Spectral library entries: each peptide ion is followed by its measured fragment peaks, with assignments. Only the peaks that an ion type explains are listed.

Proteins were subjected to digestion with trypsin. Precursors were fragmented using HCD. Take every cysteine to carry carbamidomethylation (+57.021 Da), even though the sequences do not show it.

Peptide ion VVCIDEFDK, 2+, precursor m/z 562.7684
120.081; 30 F immonium,
129.102; 58 y1-H2O,
130.087; 16 y1-NH3,
133.043; 25 C(cam) immonium,
147.113; 25 y1,
171.149; 100 a2,
199.144; 24 b2,
246.127; 31 int(CI-CO),
262.140; 11 y2,
274.120; 10 int(CI),
359.176; 11 b3,
409.209; 12 y3,
518.195; 10 int(CIDE),
653.275; 31 y5,
766.367; 22 y6,
926.387; 57 y7
Chance of being right: 0.99

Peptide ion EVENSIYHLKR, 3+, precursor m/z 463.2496
175.119; 49 y1,
200.139; 24 y3-NH3^2+,
201.123; 89 a2,
211.108; 29 b2-H2O,
229.117; 12 b2,
277.183; 35 y4^2+,
301.128; 14 int(YH),
303.214; 14 y2,
358.714; 53 y5^2+,
415.252; 16 y6^2+,
416.297; 38 y3,
458.772; 33 y7^2+,
507.282; 13 y8-NH3^2+,
507.779; 14 y8-NH3^2+ 13C,
515.793; 17 y8^2+,
553.355; 49 y4,
571.314; 44 y9-H2O^2+,
571.808; 37 y9-NH3^2+,
580.316; 24 y9^2+,
716.421; 100 y5,
916.532; 19 y7
Chance of being right: 0.99

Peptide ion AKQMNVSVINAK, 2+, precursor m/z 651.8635
147.113; 53 y1,
200.139; 100 b2,
218.150; 35 y2,
228.133; 14 int(IN),
260.107; 12 int(QM),
310.186; 13 b3-H2O,
315.166; 24 y3-NH3,
328.198; 49 b3,
332.193; 74 y3,
345.157; 12 int(MNV),
445.276; 51 y4,
459.240; 12 b4,
543.292; 26 b10^2+,
544.346; 26 y5,
616.345; 27 y11^2+,
631.378; 93 y6,
672.357; 13 b6,
730.442; 27 y7,
844.484; 45 y8,
858.446; 14 b8,
975.528; 82 y9,
1085.577; 11 b10,
1086.573; 32 y10-NH3,
1103.581; 53 y10
Chance of being right: 0.99

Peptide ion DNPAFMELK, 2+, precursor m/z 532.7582
120.081; 47 F immonium,
129.102; 99 y1-H2O,
130.086; 62 y1-NH3,
147.112; 100 y1,
260.196; 80 y2,
418.223; 36 y7^2+,
520.284; 21 y4,
667.344; 27 y5,
738.393; 35 y6,
835.448; 31 y7
Chance of being right: 0.99

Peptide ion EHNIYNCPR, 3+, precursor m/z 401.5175
136.076; 100 Y immonium,
267.109; 27 b2,
272.172; 27 y2,
363.140; 21 b3-H2O,
381.154; 21 b3,
432.205; 24 y3,
546.245; 26 y4
Chance of being right: 0.99